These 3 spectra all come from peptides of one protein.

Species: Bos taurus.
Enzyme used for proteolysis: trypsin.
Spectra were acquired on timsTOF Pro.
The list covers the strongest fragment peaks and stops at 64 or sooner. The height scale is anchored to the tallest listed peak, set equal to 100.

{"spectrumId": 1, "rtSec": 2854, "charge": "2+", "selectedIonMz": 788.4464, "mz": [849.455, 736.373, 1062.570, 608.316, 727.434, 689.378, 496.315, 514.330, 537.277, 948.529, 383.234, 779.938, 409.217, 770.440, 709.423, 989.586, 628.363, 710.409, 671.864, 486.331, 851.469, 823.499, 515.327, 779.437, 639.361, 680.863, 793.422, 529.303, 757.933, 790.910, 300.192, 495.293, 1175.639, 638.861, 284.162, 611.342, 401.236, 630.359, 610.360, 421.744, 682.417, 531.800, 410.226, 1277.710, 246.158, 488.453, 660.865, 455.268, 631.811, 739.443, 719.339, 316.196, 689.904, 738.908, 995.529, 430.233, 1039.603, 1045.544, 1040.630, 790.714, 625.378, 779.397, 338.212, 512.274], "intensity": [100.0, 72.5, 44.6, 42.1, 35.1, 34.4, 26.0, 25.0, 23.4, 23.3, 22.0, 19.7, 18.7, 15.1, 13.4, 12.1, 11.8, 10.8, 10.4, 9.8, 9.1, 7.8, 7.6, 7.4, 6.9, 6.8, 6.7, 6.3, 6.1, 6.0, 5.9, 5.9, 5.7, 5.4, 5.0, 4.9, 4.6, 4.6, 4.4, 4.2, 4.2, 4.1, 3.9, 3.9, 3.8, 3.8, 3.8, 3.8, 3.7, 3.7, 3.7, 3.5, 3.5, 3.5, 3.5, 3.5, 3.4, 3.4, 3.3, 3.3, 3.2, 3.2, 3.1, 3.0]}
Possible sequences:
* VVTTLNVIQAQYAR, probability 99%
Assignments: 246.158 y_2, 409.217 y_3, 537.277 y_4, 608.316 y_5, 736.373 y_6, 849.455 y_7, 948.529 y_8, 1062.570 y_9, 1175.639 y_10, 638.861 y_11^2, 689.378 y_12^2, 738.908 y_13^2, 300.192 b_3, 401.236 b_4, 514.330 b_5, 628.363 b_6, 727.434 b_7, 1039.603 b_10, 719.339 y_6-NH3, 1045.544 y_9-NH3, 680.863 y_12-NH3^2, 383.234 b_4-H2O, 496.315 b_5-H2O, 610.360 b_6-H2O, 611.342 b_6-NH3, 709.423 b_7-H2O, 710.409 b_7-NH3, 823.499 b_8-NH3, 486.331 a_5, 779.437 precursor-H2O^2, 779.938 precursor-NH3^2, 639.361 y_11^2+i

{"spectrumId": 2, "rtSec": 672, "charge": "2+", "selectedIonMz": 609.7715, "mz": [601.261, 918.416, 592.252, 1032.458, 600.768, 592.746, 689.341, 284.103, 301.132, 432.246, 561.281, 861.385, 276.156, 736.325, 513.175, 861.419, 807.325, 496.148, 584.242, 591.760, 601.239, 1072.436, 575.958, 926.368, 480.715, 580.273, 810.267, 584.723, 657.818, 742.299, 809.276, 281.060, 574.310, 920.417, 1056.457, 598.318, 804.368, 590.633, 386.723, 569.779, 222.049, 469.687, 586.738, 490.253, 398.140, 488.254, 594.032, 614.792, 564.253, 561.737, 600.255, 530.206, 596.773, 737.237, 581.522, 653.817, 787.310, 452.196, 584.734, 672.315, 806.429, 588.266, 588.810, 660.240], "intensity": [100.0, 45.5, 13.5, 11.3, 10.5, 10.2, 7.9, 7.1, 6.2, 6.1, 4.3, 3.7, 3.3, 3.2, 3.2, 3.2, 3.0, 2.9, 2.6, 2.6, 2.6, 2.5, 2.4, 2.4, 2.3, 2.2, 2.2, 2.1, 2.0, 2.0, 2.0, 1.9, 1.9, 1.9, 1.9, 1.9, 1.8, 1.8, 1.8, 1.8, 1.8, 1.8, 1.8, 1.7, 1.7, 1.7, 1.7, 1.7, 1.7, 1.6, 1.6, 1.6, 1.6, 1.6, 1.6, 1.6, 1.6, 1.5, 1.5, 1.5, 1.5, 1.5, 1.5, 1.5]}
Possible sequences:
* WNGGDQEGVEK, probability 99%
Assignments: 276.156 y_2, 432.246 y_4, 561.281 y_5, 689.341 y_6, 804.368 y_7, 861.385 y_8, 918.416 y_9, 1032.458 y_10, 301.132 b_2, 530.206 b_5, 787.310 b_7, 1072.436 b_10, 672.315 y_6-NH3, 284.103 b_2-NH3, 398.140 b_4-NH3, 513.175 b_5-NH3, 926.368 b_9-NH3, 600.768 precursor-H2O^2, 601.261 precursor-NH3^2

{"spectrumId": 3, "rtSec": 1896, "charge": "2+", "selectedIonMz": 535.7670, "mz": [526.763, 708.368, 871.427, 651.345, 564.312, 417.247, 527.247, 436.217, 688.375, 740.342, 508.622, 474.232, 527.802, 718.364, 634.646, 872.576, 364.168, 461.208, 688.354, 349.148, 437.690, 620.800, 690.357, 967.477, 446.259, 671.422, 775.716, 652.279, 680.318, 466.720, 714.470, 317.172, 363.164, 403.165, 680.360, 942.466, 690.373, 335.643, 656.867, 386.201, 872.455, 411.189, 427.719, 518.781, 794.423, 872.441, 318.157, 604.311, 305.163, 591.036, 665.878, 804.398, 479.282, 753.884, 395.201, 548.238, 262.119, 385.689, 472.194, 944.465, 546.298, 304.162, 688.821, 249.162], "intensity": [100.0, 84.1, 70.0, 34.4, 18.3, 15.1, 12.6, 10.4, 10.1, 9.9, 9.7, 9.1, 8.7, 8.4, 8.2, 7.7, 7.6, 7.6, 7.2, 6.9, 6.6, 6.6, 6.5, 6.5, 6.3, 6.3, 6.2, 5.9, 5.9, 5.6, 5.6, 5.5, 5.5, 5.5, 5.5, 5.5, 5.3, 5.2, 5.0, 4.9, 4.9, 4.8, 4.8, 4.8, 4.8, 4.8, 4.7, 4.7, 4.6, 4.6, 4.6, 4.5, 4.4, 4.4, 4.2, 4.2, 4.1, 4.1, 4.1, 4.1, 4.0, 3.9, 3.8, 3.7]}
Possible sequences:
* QAYGSFLER, probability 99%
Assignments: 304.162 y_2, 417.247 y_3, 564.312 y_4, 651.345 y_5, 708.368 y_6, 871.427 y_7, 436.217 y_7^2, 942.466 y_8, 363.164 b_3, 546.298 y_4-H2O, 317.172 y_5-H2O^2, 690.357 y_6-H2O, 403.165 b_4-NH3, 526.763 precursor-H2O^2, 527.247 precursor-NH3^2

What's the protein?
Unconventional myosin-Ia (MYO1A, P10568).

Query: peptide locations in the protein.
VVTTLNVIQAQYAR (329-342), QAYGSFLER (629-637), WNGGDQEGVEK (649-659).

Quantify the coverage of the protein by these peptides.
34 of 1043 residues (3%).